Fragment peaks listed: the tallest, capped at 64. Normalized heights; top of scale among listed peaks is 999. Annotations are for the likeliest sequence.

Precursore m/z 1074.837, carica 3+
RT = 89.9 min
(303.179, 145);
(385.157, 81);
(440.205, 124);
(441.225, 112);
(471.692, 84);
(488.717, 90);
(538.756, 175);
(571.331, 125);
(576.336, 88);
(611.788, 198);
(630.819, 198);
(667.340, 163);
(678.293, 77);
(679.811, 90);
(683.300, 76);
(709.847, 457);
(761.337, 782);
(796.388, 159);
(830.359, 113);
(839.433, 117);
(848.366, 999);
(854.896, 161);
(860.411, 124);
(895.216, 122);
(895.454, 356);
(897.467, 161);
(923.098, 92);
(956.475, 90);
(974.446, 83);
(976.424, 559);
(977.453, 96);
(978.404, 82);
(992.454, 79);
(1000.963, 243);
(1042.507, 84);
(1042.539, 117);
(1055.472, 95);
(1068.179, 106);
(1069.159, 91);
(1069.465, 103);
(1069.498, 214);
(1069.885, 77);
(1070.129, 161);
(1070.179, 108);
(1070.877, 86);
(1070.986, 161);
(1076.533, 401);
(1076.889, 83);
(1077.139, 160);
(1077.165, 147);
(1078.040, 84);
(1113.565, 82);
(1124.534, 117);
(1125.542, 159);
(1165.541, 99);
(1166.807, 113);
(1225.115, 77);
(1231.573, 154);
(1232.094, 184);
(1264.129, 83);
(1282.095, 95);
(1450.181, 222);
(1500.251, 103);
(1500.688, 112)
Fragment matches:
848.366 y7
761.337 y6
976.424 y8
709.847 y12++
895.454 b8
1069.498 precursor-NH3+++ M+1
611.788 y10++
667.340 b6
796.388 b7
303.179 y2
1042.539 b9
830.359 y7-H2O
1055.472 y18++
1069.159 precursor-NH3+++
488.717 y8++
1113.565 b10
Assignment: LYYIGGEVFAEC[+57.0215]LSDSPVFVQSPSC[+57.0215]NQR
Estimated confidence: probable
Close rivals: nothing close
Mods: carbamidomethylation on C12 and carbamidomethylation on C25
Calculated monoisotopic mass: 3221.4798 Da
Cleavages seen: 11 of 27
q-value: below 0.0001
Protein match: Mothers against decapentaplegic homolog (XAT740_LOCUS33736, A0A815KNT1)
Order not shown by the fragments: L1-G6, E11-S16, P17-V18, F19-V20, P23-N26, Q27-R28

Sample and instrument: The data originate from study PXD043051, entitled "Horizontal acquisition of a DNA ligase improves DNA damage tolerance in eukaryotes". The sample under study is from Adineta vaga. The proteins had been digested by trypsin. Instrument of acquisition: timsTOF Pro.